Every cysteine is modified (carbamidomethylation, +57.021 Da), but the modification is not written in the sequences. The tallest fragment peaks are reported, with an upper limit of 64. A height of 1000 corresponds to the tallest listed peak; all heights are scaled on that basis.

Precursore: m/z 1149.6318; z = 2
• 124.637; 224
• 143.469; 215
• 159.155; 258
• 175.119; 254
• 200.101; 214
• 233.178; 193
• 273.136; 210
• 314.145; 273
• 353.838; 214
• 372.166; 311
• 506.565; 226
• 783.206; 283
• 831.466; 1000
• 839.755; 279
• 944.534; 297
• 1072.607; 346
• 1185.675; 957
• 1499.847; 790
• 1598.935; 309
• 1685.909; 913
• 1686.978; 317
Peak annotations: y1 +R (175.119); y9 (831.466); y11 +QL (1072.607); y12 +I (1185.675); y15 +SNI (1499.847); y16 +V (1598.935); b2 +QA (200.101); b3 +N (314.145); int(ANW) (372.166)
Top candidate: QANWLSVSNIIQLGGTIIGSAR, probability 0.90
PTMs: none; Intensity explained: 55%; Cleavages seen: 8 of 21; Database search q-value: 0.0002; Species: Homo sapiens; Precursor neutral mass: 2297.249 Da; Residues the ladder does not order: Q1-A2, W4-S6, S8-I10, Q12-L13, G14-A21

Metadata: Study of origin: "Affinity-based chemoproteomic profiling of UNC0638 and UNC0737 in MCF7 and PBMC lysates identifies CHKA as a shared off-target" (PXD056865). The sample was obtained from Homo sapiens. The sample: strain: MCF7; material: whole cell lysate; extract: affinity pull-down on immobilised UNC0965 (biotinylated UNC0638). The peptides result from digestion with trypsin. For these measurements the instrument was Q Exactive. Processing: isotope clusters collapsed and converted to charge 1; other peaks left as measured.